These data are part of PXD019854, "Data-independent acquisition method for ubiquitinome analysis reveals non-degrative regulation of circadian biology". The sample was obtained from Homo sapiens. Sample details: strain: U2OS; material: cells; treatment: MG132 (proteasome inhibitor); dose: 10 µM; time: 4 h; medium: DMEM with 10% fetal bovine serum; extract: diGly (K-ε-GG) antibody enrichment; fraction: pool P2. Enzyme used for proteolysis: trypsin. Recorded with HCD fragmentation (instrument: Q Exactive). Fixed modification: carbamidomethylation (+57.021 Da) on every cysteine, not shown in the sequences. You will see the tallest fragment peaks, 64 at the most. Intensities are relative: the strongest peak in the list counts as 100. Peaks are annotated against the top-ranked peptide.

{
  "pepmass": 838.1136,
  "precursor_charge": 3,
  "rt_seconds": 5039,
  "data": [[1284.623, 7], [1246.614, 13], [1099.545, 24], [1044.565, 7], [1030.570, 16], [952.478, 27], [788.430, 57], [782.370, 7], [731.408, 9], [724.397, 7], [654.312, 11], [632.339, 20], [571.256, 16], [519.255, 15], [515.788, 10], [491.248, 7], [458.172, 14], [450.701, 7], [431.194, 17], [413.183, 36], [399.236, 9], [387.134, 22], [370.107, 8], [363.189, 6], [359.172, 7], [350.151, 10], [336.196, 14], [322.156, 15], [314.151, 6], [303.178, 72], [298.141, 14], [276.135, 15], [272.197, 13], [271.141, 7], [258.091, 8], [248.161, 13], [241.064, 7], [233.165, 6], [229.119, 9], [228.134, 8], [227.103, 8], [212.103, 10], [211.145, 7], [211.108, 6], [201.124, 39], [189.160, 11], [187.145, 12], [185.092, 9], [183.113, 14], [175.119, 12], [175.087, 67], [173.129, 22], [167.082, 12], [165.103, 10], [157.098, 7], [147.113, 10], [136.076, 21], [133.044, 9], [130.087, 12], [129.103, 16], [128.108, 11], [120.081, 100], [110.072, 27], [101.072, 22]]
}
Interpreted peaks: 101.072: Q immonium; 110.072: H immonium; 120.081: F immonium; 129.103: GV-CO internal; 157.098: GV internal; 173.129: a2; 175.119: y1; 183.113: b2-H2O; 201.124: b2; 211.108: VE-H2O internal; 229.119: VE internal; 298.141: b3-H2O; 303.178: y2; 399.236: VK[GG]G internal; 515.788: y8²⁺; 519.255: y4; 632.339: y5; 731.408: y6; 788.430: y7; 1030.570: y8; 1284.623: b12
Peptide call: VTDGFTQGHIVEVVK[GG]GVLTDQR
Conf.: fairly confident, 90%
Modifications: a diglycine remnant of ubiquitin on K15
Calculated mass: 2511.3081 Da
Mass error: +4.3 ppm
Explained intensity: 47%
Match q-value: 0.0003
From protein: Dynein regulatory complex protein 11 (IQCA1, Q86XH1)
Taxon: Homo sapiens
Residues the ladder does not order: V1-T2, D3-E12, T19-D20